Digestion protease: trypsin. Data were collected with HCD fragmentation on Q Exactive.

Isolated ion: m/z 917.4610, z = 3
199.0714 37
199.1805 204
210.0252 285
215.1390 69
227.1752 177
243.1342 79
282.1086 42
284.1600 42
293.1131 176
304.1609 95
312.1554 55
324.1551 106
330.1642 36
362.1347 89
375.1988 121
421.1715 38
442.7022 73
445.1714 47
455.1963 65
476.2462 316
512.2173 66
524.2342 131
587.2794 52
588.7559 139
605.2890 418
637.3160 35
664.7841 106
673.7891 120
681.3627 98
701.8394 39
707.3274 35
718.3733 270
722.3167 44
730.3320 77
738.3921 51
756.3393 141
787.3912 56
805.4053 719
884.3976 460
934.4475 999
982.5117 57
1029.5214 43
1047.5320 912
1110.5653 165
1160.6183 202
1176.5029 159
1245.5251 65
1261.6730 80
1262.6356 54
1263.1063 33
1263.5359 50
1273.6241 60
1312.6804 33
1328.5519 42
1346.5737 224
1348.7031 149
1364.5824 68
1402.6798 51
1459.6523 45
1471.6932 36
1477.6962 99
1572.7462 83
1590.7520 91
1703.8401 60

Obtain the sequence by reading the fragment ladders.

With a charge of 3+, the precursor at m/z 917.4610 amounts to 2749.361 Da as a neutral molecule.

y ions in order from the C-terminus, measured from water plus a proton (19.018):
y2 304.1609: +285.1431 = maybe E + R, or V + W; order not shown
y3 375.1988: +71.0379 = A
y4 476.2462: +101.0474 = T
y5 605.2890: +129.0428 = E
y6 718.3733: +113.0843 = L/I
y7 805.4053: +87.0320 = S
y8 934.4475: +129.0422 = E
y9 1047.5320: +113.0845 = L/I
y10 1160.6183: +113.0863 = L/I
y11 1261.6730: +101.0547 = T
y12 1348.7031: +87.0301 = S
From the final y ion to the full peptide (MH+): 1401.67 = a gap, left open

b-ion ladder, read starting at the N-terminus, from a single proton (1.007):
b2 227.1752: +226.1679 = perhaps L/I + L/I
b ion 681.3627: +454.1875 = a gap, left open
b ion 738.3921: +57.0294 = G
b ion 982.5117: +244.1196 = maybe F + P, or L/I + M; order not shown
b ion 1110.5653: +128.0536 = Q
b ion 1273.6241: +163.0588 = Y
b ion 1402.6798: +129.0557 = E
b ion 1590.7520: +188.0722 = maybe G + M, or S + T; order not shown
b ion 1703.8401: +113.0881 = L/I

Reading, N- to C-terminus: (226.1679 Da)(454.1875 Da)G(244.1196 Da)QYESTLLESLETA(285.1431 Da) (unresolved stretches are given as masses). Leu and Ile weigh the same, so both are written L.

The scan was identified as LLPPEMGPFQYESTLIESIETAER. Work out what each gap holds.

226.1679 Da is LL, whose residues add up to 226.168.
454.1875 Da is PPEM, whose residues add up to 454.189.
244.1196 Da is PF, whose residues add up to 244.121.
285.1431 Da is ER, whose residues add up to 285.144.
Whole peptide: calculated 2749.352 Da, measured 2749.361.

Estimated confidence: confident
Explained peaks: 199.1805 = a2; 215.1390 = int TL; 227.1752 = b2; 243.1342 = int IE; 293.1131 = int YE; 304.1609 = y2; 312.1554 = int IES-H2O; 324.1551 = int PPE; 330.1642 = int IES; 375.1988 = y3; 421.1715 = int QYE; 455.1963 = int PPEM; 476.2462 = y4; 512.2173 = int PPEMG; 587.2794 = y5-H2O; 605.2890 = y5; 681.3627 = b6; 718.3733 = y6; 738.3921 = b7; 787.3912 = y7-H2O; 805.4053 = y7; 934.4475 = y8; 982.5117 = b9; 1029.5214 = y9-H2O; 1047.5320 = y9; 1110.5653 = b10; 1160.6183 = y10; 1261.6730 = y11; 1273.6241 = b11; 1348.7031 = y12; 1402.6798 = b12; 1471.6932 = b13-H2O; 1572.7462 = b14-H2O; 1590.7520 = b14; 1703.8401 = b15